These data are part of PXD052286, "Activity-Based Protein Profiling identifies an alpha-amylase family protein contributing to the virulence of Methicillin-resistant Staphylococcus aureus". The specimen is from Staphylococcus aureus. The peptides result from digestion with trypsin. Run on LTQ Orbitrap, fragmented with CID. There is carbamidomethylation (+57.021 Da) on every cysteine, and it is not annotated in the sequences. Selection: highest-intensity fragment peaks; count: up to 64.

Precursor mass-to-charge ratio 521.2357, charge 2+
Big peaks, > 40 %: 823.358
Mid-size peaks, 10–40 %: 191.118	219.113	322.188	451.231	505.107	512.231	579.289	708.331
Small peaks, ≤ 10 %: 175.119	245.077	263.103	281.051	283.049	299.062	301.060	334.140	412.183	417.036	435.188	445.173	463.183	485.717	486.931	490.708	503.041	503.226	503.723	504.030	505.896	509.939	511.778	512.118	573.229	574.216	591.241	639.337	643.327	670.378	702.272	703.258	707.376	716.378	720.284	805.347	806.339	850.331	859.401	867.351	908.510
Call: AFDEQEFR 99%
Chemical formula: C46H64N12O16 | Calculated mass: 1040.4563 Da | Precursor mass error: +0.5 ppm | Share of listed intensity explained: 79% | Backbone bonds with an ion: 7 of 7 | Protein match: Uncharacterized protein SAV1226 (SAV1226, Q99UP2) | Residues: 253-260 | Residues the ladder does not order: none
Fragment ions: 175.119 -> y1, 322.188 -> y2, 451.231 -> y3, 579.289 -> y4, 708.331 -> y5, 823.358 -> y6, 412.183 -> y6 2+, 485.717 -> y7 2+, 219.113 -> b2, 334.140 -> b3, 463.183 -> b4, 591.241 -> b5, 720.284 -> b6, 867.351 -> b7, 805.347 -> y6-H2O, 806.339 -> y6-NH3, 445.173 -> b4-H2O, 573.229 -> b5-H2O, 574.216 -> b5-NH3, 702.272 -> b6-H2O, 703.258 -> b6-NH3, 850.331 -> b7-NH3, 191.118 -> a2, 435.188 -> a4, 512.231 -> precursor-H2O 2+, 245.077 -> internal DE, 263.103 -> internal FD